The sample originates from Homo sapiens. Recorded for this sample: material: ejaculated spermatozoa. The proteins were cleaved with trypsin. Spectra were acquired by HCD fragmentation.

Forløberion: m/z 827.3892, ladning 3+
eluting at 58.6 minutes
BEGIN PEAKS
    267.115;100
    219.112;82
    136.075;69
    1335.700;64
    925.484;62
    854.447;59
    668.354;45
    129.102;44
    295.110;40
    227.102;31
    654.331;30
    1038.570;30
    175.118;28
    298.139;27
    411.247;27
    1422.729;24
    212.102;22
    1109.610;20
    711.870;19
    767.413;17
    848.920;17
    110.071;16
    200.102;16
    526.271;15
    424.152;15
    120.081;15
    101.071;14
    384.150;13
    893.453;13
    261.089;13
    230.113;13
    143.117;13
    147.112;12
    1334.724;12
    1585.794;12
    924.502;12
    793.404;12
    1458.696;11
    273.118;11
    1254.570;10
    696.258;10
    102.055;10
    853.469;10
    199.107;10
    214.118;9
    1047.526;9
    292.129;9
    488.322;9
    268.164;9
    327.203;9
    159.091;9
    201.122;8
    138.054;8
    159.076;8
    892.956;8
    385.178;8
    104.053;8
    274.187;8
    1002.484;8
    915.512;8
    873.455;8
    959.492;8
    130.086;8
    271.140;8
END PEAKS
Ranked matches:
  YMESNAAQYSPEALASIQN(deam)HVR, probability 98%
Modified residues: deamidation on N19
Chemical formula: C106H162N30O37S
Precursor error: +0.8 ppm
Matched intensity: 71%
Cleavages seen: 16 of 21
Source protein: EF-hand domain-containing protein 1 (EFHC1, Q5JVL4)
Precursor neutral mass: 2479.146 Da
Peak labels: 101.071 imm. Q, 102.055 imm. E, 104.053 imm. M, 110.071 imm. H, 136.075 imm. Y, 159.076 int AS, 175.118 y1+, 199.107 int PE-CO, 200.102 int AQ, 201.122 int SI, 227.102 int PE, 261.089 int ME, 267.115 a2+, 271.140 int AAQ, 273.118 int SNA, 274.187 y2+, 292.129 int QY, 295.110 b2+, 298.139 int PEA, 411.247 y3+, 424.152 b3+, 526.271 y4+, 654.331 y5+, 668.354 y12++, 696.258 b6+, 711.870 y13++, 767.413 y6+, 793.404 y14++, 848.920 y15-NH3++, 854.447 y7+, 892.956 y16++, 893.453 y16++ M+1, 925.484 y8+, 1038.570 y9+, 1109.610 y10+, 1335.700 y12+, 1422.729 y13+, 1585.794 y14+